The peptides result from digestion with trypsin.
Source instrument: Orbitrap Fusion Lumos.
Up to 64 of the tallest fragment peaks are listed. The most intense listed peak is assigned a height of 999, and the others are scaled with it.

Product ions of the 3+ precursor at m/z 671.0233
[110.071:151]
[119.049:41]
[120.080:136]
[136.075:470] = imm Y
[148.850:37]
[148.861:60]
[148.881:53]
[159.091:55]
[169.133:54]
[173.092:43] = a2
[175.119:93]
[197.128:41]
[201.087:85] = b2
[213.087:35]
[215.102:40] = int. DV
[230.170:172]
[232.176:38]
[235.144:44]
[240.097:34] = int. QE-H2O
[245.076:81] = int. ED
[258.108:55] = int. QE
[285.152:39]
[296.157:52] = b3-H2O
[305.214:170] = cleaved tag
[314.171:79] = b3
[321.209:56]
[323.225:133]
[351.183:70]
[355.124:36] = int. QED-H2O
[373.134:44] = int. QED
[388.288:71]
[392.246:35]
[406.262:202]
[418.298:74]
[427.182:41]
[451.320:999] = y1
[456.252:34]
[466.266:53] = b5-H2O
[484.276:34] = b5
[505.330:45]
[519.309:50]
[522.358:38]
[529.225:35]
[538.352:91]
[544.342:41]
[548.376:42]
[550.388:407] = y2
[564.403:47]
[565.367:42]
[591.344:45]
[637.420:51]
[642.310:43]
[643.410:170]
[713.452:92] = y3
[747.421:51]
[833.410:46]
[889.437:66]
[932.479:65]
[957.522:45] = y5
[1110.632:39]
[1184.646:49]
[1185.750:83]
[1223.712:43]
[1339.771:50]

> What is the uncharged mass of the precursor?
Neutral mass = 3 × (m/z − 1.00728) = 2010.048 Da.

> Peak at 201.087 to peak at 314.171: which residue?
That is a gap of 113.084, so it matches leucine or isoleucine (L/I) (residue mass 113.084).

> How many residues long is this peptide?
Number of residues: 15.

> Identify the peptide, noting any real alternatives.
EALLGVQEDVDEYVK(tmtpro) (99%)

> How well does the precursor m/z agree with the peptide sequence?
The calculated m/z is 671.0233, so the error is -0.1 ppm.

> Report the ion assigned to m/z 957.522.
The ion y5 gives the peak at m/z 957.522; it corresponds to the last 5 residues (DEYVK), charge 1+.